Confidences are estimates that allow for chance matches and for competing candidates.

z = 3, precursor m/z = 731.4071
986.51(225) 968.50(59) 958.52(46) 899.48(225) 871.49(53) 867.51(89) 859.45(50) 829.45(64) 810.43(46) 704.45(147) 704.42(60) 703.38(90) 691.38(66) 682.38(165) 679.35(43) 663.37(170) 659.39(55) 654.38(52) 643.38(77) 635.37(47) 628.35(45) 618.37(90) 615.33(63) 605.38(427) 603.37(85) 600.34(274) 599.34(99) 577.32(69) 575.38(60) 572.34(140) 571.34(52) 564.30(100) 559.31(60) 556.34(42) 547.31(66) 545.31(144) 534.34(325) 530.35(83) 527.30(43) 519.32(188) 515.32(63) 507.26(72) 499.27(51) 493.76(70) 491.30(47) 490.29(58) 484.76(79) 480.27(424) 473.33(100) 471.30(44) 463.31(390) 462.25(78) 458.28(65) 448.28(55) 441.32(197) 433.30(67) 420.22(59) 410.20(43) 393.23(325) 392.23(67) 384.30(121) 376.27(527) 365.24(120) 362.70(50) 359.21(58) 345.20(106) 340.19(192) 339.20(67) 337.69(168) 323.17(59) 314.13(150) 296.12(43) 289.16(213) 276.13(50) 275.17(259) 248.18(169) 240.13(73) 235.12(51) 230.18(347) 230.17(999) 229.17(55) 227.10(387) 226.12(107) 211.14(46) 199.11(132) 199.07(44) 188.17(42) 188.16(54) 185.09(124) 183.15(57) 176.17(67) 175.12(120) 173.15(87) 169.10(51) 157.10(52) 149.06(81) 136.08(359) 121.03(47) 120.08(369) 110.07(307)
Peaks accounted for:
- imm(Y), 136.08
- cleaved tag, 230.17
- internal SPE-H2O, 296.12
- internal SPE, 314.13
- internal PPQ, 323.17
- internal PEL, 340.19
- a1, 365.24
- y1, 376.27
- b1, 393.23
- internal PPQS, 410.20
- internal PPPQ, 420.22
- b2-H2O, 462.25
- y2, 463.31
- b2, 480.27
- internal PPPQS, 507.26
- y3, 534.34
- b3-H2O, 559.31
- b3, 577.32
- y4, 605.38
- y5, 704.45
- y6, 867.51
- a6, 871.49
- b6, 899.48
- a7, 958.52
- b7-H2O, 968.50
- b7, 986.51
Assignment: [TMT6plex]-YSPPPQSPELYVAASK[TMT6plex], 0.99
Mods: a TMT 6/10/11-plex tag on the N-terminus and a TMT 6/10/11-plex tag on K16; Molecular formula: C96[13C]8H160N20[15N]2O29; Monoisotopic mass: 2191.1931 Da; Error: +2.9 ppm; Cleavages seen: 11 of 15; Protein: N-alpha-acetyltransferase 35, NatC auxiliary subunit (NAA35, Q5VZE5); Protein's organism: Homo sapiens

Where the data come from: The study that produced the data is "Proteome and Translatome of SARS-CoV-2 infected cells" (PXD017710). Sampled organism(s): Homo sapiens. Conditions of this sample: run type: fraction series; material: cells; fraction: 4. Digestion enzyme: trypsin. Acquired on Q Exactive HF with HCD.